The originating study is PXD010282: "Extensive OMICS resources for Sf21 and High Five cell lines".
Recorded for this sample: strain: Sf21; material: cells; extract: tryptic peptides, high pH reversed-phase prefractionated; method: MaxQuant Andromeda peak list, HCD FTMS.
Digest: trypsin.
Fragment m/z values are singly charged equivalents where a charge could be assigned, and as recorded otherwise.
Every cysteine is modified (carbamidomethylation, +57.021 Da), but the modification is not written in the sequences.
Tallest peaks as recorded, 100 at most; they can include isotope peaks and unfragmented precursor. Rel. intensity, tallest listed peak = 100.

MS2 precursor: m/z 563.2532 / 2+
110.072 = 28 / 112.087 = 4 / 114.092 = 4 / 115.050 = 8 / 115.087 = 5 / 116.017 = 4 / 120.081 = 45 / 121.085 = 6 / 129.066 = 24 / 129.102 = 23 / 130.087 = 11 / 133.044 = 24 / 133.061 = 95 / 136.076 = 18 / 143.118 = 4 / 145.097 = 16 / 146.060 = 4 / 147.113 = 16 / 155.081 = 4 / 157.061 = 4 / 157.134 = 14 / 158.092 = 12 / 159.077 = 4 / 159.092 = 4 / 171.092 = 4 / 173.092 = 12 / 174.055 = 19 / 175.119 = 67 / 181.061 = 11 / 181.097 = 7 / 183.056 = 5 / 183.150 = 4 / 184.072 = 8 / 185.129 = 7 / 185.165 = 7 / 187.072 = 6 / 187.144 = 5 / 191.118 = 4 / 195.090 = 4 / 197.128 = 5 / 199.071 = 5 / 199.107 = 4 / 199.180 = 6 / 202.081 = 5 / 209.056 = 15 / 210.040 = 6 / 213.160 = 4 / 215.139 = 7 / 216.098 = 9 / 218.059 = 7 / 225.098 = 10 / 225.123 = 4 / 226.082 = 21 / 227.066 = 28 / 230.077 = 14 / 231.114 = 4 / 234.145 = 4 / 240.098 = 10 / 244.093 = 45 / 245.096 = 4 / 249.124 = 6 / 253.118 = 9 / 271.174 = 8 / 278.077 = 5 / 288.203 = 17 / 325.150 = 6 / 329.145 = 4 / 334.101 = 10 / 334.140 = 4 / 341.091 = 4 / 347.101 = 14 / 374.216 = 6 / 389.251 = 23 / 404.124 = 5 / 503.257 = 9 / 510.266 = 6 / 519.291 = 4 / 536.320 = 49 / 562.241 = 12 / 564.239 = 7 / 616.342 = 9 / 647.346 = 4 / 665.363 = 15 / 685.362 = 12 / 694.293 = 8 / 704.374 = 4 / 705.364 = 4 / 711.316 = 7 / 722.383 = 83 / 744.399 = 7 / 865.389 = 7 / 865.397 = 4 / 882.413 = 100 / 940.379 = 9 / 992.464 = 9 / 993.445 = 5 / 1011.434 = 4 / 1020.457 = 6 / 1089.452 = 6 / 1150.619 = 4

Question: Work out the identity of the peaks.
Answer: 175.119 y1, 288.203 y2, 389.251 y3, 536.320 y4, 665.363 y5, 722.383 y6, 882.413 y7, 244.093 b2, 404.124 b3, 158.092 y1-NH3, 271.174 y2-NH3, 519.291 y4-NH3, 647.346 y5-H2O, 704.374 y6-H2O, 865.389 y7-NH3, 992.464 y8-H2O, 993.445 y8-NH3, 226.082 b2-H2O, 227.066 b2-NH3, 216.098 a2, 159.077 internal-GE-CO, 187.072 internal-GE, 187.144 internal-TL-CO, 197.128 internal-TL-H2O, 215.139 internal-TL, 218.059 internal-CG, 231.114 internal-FT-H2O, 249.124 internal-FT, 334.140 internal-GEF, 347.101 internal-CGE, 112.087 imm R-NH3, 120.081 imm F, 133.044 imm C(cam), 121.085 imm F 13C, 245.096 b2 13C

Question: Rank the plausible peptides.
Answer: DQCGEFTLR (0.99)